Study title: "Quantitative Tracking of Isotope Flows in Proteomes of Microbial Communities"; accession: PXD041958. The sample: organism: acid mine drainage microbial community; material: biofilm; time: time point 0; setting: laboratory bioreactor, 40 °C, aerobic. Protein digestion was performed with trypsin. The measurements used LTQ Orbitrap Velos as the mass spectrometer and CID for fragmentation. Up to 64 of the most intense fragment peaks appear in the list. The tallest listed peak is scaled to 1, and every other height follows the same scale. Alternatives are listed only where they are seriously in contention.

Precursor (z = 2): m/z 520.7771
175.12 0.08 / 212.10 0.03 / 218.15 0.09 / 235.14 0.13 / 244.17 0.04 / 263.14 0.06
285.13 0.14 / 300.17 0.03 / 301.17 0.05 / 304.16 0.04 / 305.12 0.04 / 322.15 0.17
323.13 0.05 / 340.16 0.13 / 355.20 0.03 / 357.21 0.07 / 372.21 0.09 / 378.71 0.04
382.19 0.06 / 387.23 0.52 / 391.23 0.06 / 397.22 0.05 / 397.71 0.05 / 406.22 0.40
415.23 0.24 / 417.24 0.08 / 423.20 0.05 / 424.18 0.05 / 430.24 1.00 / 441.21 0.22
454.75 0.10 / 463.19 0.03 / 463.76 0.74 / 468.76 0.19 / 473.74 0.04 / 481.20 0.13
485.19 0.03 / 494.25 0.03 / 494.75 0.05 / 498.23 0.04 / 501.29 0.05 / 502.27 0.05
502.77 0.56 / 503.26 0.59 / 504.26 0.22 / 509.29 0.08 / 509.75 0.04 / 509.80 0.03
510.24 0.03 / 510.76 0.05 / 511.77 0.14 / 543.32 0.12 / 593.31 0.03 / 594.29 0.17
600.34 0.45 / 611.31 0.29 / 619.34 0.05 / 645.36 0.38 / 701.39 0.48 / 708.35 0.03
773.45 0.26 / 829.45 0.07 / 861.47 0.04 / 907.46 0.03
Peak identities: [(175.12, "y1 +R"), (430.24, "y4 +PTG"), (543.32, "y5 +L"), (600.34, "y6 +G"), (701.39, "y7 +T"), (829.45, "y8 +Q"), (415.23, "y8(2+)"), (463.76, "y9(2+) +P"), (212.10, "b2 +NP"), (340.16, "b3 +Q"), (441.21, "b4 +T"), (498.23, "b5 +G"), (611.31, "b6 +L"), (406.22, "y8-H2O(2+)"), (454.75, "y9-H2O(2+)"), (322.15, "b3-H2O"), (323.13, "b3-NH3"), (423.20, "b4-H2O"), (424.18, "b4-NH3"), (481.20, "b5-NH3"), (593.31, "b6-H2O"), (594.29, "b6-NH3"), (511.77, "parent-H2O(2+)")]
Shortlist:
1. NPQTGLPTGR - 99%
Mods: none
Theoretical neutral mass: 1039.5411 Da
Error: -1.4 ppm
Matched intensity: 53%
Order not shown by the fragments: P7-G9